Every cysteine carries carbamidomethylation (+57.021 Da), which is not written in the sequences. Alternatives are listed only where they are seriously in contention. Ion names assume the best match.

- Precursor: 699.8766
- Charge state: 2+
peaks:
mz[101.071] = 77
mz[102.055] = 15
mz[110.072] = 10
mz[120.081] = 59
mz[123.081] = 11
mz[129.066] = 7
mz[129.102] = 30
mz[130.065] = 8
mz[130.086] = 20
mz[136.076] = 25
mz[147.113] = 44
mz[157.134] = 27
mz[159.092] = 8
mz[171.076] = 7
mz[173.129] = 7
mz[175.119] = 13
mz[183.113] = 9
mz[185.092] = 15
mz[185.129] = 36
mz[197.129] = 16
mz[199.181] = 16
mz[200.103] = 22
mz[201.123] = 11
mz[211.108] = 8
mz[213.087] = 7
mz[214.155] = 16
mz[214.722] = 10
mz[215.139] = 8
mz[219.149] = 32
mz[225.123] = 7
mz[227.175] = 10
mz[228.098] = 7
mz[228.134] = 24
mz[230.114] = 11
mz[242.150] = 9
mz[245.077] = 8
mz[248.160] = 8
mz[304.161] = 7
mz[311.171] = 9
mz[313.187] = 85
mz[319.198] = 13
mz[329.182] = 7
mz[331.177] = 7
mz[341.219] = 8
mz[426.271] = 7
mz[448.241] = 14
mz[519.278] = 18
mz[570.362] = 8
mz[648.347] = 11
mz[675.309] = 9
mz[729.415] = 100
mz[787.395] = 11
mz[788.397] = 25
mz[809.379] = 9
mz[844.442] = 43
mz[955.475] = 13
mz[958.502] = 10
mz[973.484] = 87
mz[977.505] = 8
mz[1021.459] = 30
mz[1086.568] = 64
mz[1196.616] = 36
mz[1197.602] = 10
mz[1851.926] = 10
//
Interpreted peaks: 101.071 -> imm Q, 102.055 -> imm E, 129.102 -> y(1)-H2O, 130.086 -> y(1)-NH3, 147.113 -> y(1), 157.134 -> a(2), 185.092 -> int. DP-CO, 185.129 -> b(2), 200.103 -> int. AQ, 213.087 -> int. DP, 214.155 -> int. QI-CO, 242.150 -> int. QI, 245.077 -> int. ED, 248.160 -> y(2), 313.187 -> b(3), 319.198 -> y(3), 426.271 -> b(4), 448.241 -> y(4), 519.278 -> y(5), 729.415 -> y(7), 844.442 -> y(8), 955.475 -> y(9)-H2O, 973.484 -> y(9), 1086.568 -> y(10), 1196.616 -> y(11)-H2O, 1197.602 -> y(11)-NH3
ID: LAQIEDPLAEATK
Estimated probability: 0.99
Modifications: none
Elemental formula: C61H103N15O22
Theoretical neutral mass: 1397.7402 Da
Explained intensity: 62%
Cleavages seen: 10 of 12
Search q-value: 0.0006
Neutral mass: 1397.739 Da

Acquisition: Organism of origin: Nicotiana benthamiana. Experimental condition: material: leaf; extract: streptavidin-enriched biotinylated proteins; treatment: biotin labelling; method: Q Exactive HF, top7; pooled peak list. Proteins were subjected to digestion with trypsin. Fragment m/z values are singly charged equivalents where a charge could be assigned, and as recorded otherwise.